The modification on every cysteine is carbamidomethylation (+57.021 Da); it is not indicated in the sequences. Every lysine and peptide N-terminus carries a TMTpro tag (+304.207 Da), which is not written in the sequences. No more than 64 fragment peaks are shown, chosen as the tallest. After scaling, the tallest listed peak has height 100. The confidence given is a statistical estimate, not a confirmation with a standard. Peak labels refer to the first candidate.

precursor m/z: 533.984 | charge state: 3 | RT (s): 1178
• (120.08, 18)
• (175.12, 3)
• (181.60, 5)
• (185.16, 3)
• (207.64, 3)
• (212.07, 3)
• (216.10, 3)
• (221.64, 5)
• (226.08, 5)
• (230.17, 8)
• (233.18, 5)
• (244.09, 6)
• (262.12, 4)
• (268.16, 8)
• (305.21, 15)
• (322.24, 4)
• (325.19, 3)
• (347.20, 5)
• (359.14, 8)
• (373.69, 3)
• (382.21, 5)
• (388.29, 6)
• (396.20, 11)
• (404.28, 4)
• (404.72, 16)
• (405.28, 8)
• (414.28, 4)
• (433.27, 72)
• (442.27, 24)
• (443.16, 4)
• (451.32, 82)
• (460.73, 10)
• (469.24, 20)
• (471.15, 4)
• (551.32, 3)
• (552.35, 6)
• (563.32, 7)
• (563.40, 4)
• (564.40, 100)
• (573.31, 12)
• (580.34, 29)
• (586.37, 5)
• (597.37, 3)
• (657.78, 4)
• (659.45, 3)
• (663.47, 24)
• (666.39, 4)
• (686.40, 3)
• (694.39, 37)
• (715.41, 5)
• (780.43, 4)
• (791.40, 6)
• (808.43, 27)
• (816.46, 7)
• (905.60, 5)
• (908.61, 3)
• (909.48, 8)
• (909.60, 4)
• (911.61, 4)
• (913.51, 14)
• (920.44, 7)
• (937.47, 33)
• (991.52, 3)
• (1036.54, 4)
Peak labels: 451.32 -> y1+ +K | 564.40 -> y2+ +L | 663.47 -> y3+ +V | 433.27 -> b1+ +Q | 580.34 -> b2+ +F | 694.39 -> b3+ +N | 808.43 -> b4+ +N | 937.47 -> b5+ +E | 1036.54 -> b6+ +V | 563.32 -> b2-NH3+ | 791.40 -> b4-NH3+ | 920.44 -> b5-NH3+ | 405.28 -> a1+ | 552.35 -> a2+ | 666.39 -> a3+ | 780.43 -> a4+ | 909.48 -> a5+ | 216.10 -> NE-CO internal | 226.08 -> NE-H2O internal | 244.09 -> NE internal | 262.12 -> FN internal | 120.08 -> immonium F | 305.21 -> intact tag
What it could be:
  QFNNEVLK, probability 99%
Backbone bonds with an ion: 7 of 7; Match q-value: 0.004; From protein: Golgi-associated plant pathogenesis-related protein 1 (Glipr2, Q9CYL5); Position in protein: 8-15; Organism: Mus musculus; Measured neutral mass: 1598.930 Da

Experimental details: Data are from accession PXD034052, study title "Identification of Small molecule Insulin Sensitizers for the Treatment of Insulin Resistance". organism=Mus musculus. Conditions of this sample: multiplex: pooled TMTpro-16plex channels of mixed experimental conditions. The protein sample was treated with trypsin for digestion. Peptides were fragmented with HCD and the spectra were recorded on Orbitrap Eclipse.